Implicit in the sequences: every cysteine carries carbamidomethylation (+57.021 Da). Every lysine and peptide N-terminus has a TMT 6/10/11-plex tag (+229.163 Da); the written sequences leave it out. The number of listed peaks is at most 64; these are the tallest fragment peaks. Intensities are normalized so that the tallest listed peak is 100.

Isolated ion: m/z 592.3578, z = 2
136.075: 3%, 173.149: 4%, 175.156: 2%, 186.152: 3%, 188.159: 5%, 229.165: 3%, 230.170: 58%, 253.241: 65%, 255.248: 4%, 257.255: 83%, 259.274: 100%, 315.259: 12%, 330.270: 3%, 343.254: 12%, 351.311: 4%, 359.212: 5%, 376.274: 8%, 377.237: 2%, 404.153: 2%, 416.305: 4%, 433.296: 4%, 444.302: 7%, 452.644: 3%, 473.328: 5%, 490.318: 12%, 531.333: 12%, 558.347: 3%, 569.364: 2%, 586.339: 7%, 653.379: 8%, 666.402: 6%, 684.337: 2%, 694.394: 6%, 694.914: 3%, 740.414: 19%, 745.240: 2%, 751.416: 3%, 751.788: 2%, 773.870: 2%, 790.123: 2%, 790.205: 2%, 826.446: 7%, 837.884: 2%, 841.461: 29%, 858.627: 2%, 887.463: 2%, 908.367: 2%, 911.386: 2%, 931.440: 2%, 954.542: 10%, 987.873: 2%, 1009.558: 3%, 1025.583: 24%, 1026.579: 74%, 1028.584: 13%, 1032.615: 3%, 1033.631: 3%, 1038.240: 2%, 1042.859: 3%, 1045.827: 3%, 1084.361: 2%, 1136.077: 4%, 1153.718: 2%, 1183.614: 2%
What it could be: {"LTSYGGK": "very high, 99%"}
Calculated mass: 1182.7014 Da | Precursor error: -0.3 ppm | Matched intensity: 29% | Bond coverage: 6 of 6 | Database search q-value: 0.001 | Order taken from the database: none
Marked peaks: 230.17 -> whole tag | 841.46 -> y6 | 740.41 -> y5 | 490.32 -> y3 | 315.26 -> a1 | 343.25 -> b1 | 531.33 -> b3 | 653.38 -> y4 | 376.27 -> y1 | 444.30 -> b2 | 694.39 -> b4 | 666.40 -> a4 | 433.30 -> y2 | 416.31 -> a2 | 751.42 -> b5 | 136.08 -> imm. Y

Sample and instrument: Sample source (organism): Mytilus galloprovincialis. The sample: run type: fraction series; material: gills; mixed conditions: control, solvent control (acetone) and TDCPP 10 µg/L at 7 and 28 days; extract: high pH reversed-phase peptide fraction; fraction: fraction 6. Enzyme: trypsin. The peptides were measured on LTQ Orbitrap Elite.